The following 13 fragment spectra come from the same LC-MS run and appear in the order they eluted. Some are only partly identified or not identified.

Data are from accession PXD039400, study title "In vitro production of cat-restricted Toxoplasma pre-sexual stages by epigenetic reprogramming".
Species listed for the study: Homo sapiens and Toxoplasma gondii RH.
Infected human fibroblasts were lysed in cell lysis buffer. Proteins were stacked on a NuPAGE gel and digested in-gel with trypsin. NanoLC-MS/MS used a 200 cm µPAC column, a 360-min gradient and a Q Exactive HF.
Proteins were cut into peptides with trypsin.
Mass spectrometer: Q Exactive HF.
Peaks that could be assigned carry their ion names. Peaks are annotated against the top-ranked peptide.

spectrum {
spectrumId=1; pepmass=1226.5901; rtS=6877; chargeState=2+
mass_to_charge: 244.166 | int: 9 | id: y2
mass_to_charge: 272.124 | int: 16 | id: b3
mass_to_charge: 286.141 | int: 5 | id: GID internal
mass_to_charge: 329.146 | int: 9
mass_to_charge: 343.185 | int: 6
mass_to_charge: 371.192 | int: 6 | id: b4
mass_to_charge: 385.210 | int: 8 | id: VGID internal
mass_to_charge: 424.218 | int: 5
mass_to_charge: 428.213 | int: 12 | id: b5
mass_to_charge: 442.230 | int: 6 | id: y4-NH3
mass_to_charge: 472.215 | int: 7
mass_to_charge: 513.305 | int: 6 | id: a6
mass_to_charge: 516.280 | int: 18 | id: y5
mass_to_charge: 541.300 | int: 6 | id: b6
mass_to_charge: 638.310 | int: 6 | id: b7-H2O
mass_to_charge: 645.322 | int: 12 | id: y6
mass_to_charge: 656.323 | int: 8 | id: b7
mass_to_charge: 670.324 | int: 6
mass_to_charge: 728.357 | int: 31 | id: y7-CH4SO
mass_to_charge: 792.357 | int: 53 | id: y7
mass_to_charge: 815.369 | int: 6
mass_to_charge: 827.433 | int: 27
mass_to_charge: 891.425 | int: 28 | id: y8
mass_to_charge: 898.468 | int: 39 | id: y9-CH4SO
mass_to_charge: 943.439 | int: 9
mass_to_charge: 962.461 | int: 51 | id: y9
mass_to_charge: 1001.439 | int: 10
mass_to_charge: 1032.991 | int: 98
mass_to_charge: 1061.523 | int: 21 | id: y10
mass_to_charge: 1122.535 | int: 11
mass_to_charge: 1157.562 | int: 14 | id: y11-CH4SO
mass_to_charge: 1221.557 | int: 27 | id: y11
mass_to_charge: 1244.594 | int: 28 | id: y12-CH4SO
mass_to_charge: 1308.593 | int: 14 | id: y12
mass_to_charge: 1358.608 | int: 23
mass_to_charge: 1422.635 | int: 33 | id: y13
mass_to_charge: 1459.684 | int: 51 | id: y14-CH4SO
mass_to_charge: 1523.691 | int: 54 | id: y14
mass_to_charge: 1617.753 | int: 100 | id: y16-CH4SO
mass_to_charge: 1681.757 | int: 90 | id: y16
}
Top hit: GDVVGIDLGTTNSC(+57.02)VAVM(+15.99)EGSQPK as its M+2 isotope [0.99]
Bonds covered: 17 of 23

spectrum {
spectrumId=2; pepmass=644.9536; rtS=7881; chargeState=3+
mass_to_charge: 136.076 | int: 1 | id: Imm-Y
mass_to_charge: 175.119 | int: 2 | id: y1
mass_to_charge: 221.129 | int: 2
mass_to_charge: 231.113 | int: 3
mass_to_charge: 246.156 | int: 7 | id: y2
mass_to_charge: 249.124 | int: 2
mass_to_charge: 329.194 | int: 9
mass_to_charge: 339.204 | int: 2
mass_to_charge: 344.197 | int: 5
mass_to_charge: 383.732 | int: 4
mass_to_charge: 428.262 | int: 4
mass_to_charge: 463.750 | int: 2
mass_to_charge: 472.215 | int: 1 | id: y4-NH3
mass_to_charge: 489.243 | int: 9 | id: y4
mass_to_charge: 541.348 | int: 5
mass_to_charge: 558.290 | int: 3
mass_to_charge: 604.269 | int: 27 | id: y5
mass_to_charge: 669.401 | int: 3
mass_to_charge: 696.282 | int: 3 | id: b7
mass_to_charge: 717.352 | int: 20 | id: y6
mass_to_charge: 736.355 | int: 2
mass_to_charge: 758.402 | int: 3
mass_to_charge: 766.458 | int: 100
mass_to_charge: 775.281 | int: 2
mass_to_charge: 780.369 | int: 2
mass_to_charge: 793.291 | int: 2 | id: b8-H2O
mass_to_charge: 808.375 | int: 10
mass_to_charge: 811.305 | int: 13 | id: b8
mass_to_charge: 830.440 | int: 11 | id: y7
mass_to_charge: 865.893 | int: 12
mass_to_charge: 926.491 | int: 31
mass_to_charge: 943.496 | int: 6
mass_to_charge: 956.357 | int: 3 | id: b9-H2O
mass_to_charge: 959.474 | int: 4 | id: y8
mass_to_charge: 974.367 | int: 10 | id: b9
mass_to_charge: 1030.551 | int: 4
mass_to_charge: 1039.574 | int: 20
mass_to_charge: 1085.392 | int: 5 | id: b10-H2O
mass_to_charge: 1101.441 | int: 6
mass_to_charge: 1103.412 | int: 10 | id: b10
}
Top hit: AEDGSVIDYELIDQDAR with an aluminium ion in place of three protons (+23.958 Da) (unlocalised) [0.90]

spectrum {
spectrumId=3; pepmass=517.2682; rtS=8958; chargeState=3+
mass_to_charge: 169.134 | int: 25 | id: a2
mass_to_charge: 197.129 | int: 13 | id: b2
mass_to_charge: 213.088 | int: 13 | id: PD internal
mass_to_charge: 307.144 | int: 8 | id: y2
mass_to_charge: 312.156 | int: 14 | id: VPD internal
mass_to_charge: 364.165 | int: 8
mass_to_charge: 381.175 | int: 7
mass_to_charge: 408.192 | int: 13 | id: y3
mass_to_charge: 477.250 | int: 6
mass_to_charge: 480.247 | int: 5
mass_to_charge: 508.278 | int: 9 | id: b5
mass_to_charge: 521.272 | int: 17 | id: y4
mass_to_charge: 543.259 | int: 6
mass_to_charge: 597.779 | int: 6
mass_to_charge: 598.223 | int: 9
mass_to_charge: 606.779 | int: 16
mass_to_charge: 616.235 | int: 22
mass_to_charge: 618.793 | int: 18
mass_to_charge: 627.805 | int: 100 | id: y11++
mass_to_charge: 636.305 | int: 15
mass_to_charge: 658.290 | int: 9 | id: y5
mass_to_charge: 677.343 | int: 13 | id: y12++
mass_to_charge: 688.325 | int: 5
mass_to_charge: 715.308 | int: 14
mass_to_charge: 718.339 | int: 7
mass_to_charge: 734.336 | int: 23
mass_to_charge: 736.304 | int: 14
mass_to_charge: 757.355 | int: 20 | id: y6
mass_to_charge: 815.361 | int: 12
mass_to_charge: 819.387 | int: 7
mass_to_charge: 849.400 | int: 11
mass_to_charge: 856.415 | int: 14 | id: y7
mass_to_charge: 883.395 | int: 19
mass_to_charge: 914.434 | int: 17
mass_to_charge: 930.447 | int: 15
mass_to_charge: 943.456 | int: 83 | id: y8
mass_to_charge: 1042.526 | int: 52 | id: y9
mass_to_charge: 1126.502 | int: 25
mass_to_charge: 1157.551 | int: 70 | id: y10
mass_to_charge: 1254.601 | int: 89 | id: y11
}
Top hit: VPVPDVSVVDLTC(+57.02)K, carrying a sodium ion in place of a proton (+21.982 Da) at an undetermined site [0.90]

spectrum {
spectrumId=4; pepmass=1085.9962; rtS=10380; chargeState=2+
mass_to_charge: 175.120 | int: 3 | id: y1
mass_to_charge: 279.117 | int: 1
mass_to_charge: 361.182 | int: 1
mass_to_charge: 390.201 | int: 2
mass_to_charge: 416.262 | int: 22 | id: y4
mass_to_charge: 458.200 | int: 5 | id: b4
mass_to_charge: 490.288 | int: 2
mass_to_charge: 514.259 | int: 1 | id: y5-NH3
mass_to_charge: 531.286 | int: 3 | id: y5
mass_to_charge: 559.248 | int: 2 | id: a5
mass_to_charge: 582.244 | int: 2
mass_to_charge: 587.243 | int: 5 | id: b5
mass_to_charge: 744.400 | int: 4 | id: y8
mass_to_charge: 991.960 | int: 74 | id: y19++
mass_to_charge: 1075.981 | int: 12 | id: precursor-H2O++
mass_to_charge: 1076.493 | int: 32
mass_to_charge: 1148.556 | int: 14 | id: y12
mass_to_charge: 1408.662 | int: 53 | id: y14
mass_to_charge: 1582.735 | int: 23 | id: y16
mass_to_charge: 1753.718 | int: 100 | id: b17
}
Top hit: ADRDESSPYAAMMAAADVAAR as its M+2 isotope [0.99]
Bonds covered: 9 of 20

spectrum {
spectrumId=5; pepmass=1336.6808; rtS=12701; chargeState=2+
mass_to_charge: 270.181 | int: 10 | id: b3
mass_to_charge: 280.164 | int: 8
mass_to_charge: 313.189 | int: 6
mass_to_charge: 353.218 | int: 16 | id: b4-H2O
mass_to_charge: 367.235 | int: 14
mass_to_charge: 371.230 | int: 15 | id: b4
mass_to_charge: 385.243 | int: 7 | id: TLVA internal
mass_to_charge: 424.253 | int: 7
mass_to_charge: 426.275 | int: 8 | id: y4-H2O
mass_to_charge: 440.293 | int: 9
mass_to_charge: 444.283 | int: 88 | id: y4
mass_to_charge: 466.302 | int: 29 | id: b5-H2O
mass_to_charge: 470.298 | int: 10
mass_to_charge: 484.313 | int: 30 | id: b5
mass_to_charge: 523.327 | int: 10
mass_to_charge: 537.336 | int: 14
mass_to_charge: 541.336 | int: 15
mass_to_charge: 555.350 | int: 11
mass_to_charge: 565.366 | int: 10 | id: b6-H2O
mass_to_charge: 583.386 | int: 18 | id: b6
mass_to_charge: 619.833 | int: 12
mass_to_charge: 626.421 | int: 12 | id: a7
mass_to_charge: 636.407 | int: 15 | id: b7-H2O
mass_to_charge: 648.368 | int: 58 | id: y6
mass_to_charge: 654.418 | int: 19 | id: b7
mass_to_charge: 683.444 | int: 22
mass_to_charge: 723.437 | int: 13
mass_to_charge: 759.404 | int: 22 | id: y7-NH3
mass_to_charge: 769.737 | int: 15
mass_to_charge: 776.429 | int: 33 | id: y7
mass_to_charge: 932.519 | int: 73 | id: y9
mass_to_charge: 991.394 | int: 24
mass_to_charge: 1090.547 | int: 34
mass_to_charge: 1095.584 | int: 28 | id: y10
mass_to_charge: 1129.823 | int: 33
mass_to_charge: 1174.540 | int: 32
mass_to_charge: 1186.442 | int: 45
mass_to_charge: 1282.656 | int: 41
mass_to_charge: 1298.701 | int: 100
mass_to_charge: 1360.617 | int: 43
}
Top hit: GIVTLVAVSDQSAM(+15.99)GEYGVQGFPTVK as its M+3 isotope [0.70]; alternatively GIVTLVAVSDQ(+0.98)SAM(+15.99)GEYGVQGFPTVK as its M+2 isotope [0.20]

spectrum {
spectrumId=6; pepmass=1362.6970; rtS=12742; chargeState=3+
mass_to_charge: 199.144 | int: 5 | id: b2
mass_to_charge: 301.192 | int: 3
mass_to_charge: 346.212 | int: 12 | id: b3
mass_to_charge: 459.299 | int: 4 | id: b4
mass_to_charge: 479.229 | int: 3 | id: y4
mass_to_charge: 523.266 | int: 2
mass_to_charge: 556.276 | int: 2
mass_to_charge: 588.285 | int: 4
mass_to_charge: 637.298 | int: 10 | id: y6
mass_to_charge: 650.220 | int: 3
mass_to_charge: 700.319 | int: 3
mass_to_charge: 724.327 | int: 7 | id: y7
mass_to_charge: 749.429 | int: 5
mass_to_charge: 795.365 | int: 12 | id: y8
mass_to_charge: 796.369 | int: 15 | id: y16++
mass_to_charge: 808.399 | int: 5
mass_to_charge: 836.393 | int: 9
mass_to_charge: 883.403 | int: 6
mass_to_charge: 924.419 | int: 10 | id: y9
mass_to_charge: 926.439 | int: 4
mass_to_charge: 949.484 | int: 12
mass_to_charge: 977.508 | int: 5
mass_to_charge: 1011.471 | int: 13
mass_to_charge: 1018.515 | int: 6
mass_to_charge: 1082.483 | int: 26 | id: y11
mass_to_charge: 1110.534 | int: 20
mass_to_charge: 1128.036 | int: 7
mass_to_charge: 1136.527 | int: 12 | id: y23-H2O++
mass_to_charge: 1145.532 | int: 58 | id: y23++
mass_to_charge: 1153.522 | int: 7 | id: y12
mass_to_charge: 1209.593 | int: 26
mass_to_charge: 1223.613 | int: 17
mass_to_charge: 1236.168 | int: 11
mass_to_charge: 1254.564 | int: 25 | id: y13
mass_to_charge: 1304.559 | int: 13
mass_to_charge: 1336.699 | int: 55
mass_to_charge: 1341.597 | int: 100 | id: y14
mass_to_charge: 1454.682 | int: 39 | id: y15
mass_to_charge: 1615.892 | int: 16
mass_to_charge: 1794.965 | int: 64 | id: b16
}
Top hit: VVFLPNYNVSHAQVIIPASDLSQHISTAGTEASGTSNMK as its M+2 isotope [0.90]
Bonds covered: 15 of 38

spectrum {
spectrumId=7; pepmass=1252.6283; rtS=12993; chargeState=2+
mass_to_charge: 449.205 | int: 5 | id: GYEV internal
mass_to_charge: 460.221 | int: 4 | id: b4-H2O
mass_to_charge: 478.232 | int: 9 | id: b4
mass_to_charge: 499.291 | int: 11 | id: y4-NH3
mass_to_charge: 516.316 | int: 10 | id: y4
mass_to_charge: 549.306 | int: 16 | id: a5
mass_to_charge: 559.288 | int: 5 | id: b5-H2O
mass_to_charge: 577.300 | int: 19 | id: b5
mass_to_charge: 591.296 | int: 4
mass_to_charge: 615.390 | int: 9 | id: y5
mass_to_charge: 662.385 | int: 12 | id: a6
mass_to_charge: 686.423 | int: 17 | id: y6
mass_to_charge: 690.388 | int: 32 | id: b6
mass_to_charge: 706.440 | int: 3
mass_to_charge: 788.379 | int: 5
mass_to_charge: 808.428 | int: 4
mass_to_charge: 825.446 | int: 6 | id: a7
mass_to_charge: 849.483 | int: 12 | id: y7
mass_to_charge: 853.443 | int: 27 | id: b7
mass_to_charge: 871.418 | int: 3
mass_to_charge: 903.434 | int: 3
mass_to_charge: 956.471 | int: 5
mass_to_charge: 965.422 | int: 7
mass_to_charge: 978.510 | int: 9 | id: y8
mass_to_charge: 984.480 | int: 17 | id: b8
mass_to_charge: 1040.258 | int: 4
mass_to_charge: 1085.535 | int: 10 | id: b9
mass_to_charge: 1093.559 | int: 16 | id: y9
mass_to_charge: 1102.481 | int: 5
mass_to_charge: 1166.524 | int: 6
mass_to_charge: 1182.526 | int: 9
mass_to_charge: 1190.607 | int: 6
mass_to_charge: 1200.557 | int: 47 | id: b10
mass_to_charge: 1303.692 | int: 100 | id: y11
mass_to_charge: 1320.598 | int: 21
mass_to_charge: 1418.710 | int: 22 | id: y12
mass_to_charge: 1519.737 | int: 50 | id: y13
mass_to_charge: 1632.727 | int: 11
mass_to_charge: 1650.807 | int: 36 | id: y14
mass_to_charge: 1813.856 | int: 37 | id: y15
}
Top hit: KGYEVIYMTDPIDEYAVQQLK as its M+1 isotope [0.99]
Bonds covered: 13 of 20

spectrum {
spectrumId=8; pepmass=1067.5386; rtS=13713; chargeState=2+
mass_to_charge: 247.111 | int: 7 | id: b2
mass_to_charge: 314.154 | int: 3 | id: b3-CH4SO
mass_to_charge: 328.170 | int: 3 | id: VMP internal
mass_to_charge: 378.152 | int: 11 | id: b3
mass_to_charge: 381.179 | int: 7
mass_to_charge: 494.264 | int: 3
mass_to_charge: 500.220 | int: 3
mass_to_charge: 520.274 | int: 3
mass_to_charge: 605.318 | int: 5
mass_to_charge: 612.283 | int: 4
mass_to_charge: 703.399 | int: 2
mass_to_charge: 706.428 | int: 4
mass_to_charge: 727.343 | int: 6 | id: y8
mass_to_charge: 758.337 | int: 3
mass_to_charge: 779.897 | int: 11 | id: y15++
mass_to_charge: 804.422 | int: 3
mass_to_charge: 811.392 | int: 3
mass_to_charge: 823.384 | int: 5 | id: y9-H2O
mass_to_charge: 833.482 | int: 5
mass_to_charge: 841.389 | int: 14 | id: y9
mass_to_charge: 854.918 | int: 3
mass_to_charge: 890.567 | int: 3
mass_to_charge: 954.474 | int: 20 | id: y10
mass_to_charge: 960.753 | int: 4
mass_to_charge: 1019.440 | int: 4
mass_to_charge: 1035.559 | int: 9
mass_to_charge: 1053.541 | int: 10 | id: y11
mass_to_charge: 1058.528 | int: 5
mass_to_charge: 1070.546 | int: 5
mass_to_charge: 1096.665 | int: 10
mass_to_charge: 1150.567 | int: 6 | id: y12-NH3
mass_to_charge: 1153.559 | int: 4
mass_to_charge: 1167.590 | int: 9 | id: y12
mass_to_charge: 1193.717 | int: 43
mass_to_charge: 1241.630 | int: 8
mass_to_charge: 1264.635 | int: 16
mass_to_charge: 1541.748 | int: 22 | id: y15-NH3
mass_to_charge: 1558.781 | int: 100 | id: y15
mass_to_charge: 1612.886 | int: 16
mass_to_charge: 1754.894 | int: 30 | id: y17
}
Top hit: M(+15.99)VMPVPFFNVINGGSHAGNK as its M+2 isotope [0.80]; alternatively MVM(+15.99)PVPFFNVINGGSHAGNK as its M+2 isotope [0.10]

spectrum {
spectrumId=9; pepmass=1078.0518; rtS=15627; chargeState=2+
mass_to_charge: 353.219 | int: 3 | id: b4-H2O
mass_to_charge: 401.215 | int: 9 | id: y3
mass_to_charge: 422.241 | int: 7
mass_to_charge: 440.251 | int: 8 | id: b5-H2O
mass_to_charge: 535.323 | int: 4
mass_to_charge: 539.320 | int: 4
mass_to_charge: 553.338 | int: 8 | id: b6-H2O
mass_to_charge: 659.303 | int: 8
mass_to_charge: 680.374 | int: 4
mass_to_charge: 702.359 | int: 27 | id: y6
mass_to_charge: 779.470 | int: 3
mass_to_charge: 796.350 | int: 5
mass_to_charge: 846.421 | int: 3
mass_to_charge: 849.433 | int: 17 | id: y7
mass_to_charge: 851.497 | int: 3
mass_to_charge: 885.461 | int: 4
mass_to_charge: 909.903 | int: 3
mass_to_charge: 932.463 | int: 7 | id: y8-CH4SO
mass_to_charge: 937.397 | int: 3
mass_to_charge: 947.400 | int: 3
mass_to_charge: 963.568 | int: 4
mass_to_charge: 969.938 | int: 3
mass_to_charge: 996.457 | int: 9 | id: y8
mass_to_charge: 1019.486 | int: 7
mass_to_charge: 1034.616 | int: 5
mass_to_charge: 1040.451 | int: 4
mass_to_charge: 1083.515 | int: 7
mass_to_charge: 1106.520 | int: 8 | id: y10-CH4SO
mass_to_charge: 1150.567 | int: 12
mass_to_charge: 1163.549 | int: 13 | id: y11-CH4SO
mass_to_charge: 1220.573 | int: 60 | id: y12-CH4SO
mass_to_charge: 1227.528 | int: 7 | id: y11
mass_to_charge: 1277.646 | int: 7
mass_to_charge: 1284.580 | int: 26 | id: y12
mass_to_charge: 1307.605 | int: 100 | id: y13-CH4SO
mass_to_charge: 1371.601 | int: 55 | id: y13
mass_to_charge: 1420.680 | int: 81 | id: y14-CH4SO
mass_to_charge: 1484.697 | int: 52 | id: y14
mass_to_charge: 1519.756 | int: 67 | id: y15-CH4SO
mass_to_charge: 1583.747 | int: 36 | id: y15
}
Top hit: SLIGSIVLSGGSSM(+15.99)FPGFPER as its M+1 isotope [0.90]
Bonds covered: 9 of 20

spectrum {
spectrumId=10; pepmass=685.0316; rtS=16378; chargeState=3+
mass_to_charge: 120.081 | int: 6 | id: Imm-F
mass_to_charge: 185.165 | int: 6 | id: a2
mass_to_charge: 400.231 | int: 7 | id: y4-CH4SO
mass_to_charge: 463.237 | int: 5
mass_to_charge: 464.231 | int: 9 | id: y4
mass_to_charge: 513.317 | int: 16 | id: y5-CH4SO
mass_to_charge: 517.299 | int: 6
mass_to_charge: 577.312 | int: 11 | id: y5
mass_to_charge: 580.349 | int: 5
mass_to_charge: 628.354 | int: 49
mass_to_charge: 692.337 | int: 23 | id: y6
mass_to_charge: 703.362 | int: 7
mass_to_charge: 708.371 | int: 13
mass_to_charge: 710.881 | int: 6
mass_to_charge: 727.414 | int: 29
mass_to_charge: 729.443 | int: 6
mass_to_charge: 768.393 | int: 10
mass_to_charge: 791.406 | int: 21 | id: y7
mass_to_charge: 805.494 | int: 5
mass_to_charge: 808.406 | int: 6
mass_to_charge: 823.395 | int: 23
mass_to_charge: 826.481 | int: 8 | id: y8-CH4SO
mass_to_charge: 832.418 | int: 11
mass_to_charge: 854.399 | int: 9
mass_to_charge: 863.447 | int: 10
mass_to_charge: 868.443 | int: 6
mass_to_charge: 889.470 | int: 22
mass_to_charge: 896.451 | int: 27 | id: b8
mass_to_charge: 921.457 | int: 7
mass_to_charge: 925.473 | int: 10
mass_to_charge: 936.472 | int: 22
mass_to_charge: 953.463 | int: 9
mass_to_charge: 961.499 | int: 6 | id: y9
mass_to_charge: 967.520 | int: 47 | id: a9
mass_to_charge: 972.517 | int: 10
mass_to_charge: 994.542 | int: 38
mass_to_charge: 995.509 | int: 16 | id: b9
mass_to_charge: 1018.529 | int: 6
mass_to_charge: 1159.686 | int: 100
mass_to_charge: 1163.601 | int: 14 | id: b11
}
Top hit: VLLQDFTGVPAVVDLAAM(+15.99)R, carrying a sodium ion in place of a proton (+21.982 Da) at an undetermined site [0.40]; alternatively none of these [0.60]

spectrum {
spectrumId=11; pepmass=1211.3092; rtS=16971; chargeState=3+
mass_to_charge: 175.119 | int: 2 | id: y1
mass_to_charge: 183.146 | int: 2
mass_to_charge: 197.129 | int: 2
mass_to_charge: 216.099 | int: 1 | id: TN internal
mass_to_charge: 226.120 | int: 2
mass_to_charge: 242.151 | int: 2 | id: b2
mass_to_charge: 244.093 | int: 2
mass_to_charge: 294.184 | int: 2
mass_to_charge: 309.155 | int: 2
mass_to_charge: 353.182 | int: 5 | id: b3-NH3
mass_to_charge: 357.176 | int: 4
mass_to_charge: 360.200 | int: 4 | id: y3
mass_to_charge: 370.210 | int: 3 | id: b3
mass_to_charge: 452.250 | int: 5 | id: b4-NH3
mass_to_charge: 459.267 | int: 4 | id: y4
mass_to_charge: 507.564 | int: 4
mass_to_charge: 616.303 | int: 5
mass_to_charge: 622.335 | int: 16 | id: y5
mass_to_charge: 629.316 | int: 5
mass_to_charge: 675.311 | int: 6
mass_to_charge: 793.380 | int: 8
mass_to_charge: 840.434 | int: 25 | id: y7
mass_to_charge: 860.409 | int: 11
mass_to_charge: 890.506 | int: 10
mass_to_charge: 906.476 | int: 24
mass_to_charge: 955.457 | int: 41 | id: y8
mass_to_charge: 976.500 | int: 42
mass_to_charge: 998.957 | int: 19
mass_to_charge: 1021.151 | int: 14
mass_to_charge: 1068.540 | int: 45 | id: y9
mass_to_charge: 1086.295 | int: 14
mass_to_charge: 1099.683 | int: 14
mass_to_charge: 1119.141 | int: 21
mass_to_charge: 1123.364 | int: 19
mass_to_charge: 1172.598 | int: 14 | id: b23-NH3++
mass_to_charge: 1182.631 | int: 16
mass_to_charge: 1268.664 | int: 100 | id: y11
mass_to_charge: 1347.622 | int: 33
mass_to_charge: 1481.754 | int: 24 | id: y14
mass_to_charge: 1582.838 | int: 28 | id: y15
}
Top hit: QLQVLGSVKPLSSTETYTNTGGVSLLDFAYVGQR as its M+3 isotope [0.85]; alternatively none of these [0.15]
Bonds covered: 12 of 33

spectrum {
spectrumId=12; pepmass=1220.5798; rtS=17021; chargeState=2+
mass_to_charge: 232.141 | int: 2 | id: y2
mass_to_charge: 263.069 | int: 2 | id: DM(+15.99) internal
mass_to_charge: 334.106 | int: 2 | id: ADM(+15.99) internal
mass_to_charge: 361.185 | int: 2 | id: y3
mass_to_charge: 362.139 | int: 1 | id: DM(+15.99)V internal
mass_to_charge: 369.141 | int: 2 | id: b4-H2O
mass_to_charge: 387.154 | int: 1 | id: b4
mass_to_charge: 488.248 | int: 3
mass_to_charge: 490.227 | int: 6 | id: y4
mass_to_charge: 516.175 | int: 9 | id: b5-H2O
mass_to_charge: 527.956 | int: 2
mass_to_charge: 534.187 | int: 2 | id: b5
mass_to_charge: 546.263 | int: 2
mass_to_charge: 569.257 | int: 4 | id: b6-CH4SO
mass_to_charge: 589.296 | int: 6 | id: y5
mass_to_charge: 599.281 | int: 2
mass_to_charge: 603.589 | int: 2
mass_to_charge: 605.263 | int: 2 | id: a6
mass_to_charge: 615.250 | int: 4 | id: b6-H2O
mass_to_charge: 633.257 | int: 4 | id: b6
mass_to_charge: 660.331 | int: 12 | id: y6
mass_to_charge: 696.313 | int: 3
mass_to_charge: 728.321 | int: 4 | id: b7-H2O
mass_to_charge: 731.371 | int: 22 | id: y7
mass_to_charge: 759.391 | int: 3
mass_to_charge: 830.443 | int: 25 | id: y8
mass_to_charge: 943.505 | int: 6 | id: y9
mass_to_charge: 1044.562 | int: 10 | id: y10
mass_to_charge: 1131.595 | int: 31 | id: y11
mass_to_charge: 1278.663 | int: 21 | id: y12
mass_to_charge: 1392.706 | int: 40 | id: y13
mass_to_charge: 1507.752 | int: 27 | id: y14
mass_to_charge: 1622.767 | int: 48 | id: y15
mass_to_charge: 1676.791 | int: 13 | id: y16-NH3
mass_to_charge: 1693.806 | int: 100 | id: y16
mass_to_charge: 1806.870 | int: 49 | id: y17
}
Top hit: EAADM(+15.99)VLADDNFSTIVAAVEEGR as its M+1 isotope [0.99]
Bonds covered: 18 of 22

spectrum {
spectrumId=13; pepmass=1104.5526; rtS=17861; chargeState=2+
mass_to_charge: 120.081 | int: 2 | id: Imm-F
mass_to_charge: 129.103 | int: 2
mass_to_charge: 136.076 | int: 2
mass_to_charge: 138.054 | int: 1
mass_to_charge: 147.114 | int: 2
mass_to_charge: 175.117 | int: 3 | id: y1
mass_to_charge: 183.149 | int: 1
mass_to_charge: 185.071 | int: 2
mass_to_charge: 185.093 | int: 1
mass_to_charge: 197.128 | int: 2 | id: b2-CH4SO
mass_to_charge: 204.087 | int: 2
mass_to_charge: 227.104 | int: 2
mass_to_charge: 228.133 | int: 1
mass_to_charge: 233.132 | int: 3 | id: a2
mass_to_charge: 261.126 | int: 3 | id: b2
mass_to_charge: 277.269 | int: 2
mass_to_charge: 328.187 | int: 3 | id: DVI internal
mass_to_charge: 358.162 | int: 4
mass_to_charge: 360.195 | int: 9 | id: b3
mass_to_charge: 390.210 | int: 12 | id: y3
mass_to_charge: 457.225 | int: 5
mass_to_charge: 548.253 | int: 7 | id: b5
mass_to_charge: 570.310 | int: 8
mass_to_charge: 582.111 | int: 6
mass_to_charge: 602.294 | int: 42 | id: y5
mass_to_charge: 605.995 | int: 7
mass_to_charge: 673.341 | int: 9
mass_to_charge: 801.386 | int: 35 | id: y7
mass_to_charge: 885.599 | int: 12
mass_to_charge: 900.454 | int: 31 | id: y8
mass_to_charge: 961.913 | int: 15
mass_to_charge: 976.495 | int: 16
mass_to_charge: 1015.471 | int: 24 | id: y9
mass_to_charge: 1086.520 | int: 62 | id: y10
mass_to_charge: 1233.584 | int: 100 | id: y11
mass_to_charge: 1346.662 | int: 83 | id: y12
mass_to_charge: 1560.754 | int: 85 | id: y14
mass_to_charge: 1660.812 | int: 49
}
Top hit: M(+15.99)LVGMVDVIFADVAQPDQSR as its M+1 isotope [0.98]
Bonds covered: 13 of 19